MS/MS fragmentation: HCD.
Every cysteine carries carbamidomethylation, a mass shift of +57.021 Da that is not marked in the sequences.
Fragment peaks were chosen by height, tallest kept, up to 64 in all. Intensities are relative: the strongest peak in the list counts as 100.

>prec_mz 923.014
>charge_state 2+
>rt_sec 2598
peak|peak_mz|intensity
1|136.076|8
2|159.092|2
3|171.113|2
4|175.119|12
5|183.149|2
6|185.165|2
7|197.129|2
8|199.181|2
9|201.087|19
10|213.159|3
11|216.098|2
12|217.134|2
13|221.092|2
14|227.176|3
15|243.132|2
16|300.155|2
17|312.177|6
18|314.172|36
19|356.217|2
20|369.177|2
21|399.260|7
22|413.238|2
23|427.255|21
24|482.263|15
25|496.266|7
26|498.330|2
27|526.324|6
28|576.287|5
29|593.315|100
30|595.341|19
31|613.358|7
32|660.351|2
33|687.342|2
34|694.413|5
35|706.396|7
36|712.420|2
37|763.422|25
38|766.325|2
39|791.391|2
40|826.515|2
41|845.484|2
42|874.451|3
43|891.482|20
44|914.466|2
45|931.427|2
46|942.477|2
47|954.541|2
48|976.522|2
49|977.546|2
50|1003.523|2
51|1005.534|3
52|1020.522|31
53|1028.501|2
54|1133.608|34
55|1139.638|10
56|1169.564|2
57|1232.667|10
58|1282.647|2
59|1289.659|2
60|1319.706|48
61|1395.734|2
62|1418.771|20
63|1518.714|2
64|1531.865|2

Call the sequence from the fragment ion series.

With m/z 923.014 and charge 2+, the precursor has a neutral mass of 1844.013 Da.

Take water plus a proton (19.018) as the start and read the y series from the C-terminus:
y1 175.119: +156.101 = R
y2 312.177: +137.058 = H
y4 496.266: +184.089 = a gap (could be P + S, in either order)
y5 593.315: +97.049 = P
y6 706.396: +113.081 = L/I
y7 763.422: +57.026 = G
y8 891.482: +128.060 = Q
y9 1020.522: +129.040 = E
y10 1133.608: +113.086 = L/I
y11 1232.667: +99.059 = V
y12 1319.706: +87.039 = S
y13 1418.771: +99.065 = V
y14 1531.865: +113.094 = L/I
The last y ion falls 313.16 short of MH+, which corresponds to residues not identified by this step

b series, reading in from the N-terminus, initial value a proton (1.007):
b2 201.087: +200.080 = a gap (could be A + E, in either order)
b3 314.172: +113.085 = L/I
b4 427.255: +113.083 = L/I
b5 526.324: +99.069 = V
b6 613.358: +87.034 = S
b7 712.420: +99.062 = V
b9 954.541: +242.121 = a gap (could be E + L/I, or K + N, or N + Q, in either order)
b11 1139.638: +185.097 = a gap (could be A + N, or G + K, or G + Q, in either order)

So far the sequence reads [gap 200.080]LLVSVLEQGLP[gap 184.089]HR, with masses in place of the unread parts. L = Leu or Ile.

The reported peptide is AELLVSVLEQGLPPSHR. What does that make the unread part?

AE accounts for the 200.080 gap (calc. 200.080).
PS accounts for the 184.089 gap (calc. 184.085).
Total: 1844.016 Da calculated, 1844.013 Da from the precursor.

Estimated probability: 99%
Annotation: 593.315 -> y5, 1319.706 -> y12, 314.172 -> b3, 1133.608 -> y10, 1020.522 -> y9, 763.422 -> y7, 427.255 -> b4, 891.482 -> y8, 1418.771 -> y13, 201.087 -> b2, 595.341 -> b6-H2O, 175.119 -> y1, 1232.667 -> y11, 1139.638 -> b11, 399.260 -> a4, 496.266 -> y4, 706.396 -> y6, 613.358 -> b6, 312.177 -> y2, 526.324 -> b5, 576.287 -> y5-NH3, 694.413 -> b7-H2O, 213.159 -> internal-LV, 874.451 -> y8-NH3, 227.176 -> internal-LL, 498.330 -> a5, 356.217 -> internal-ELL, 1531.865 -> y14, 185.165 -> internal-LV-CO, 243.132 -> internal-EL, 712.420 -> b7, 954.541 -> b9, 199.181 -> internal-LL-CO, 171.113 -> internal-GL, 660.351 -> y12++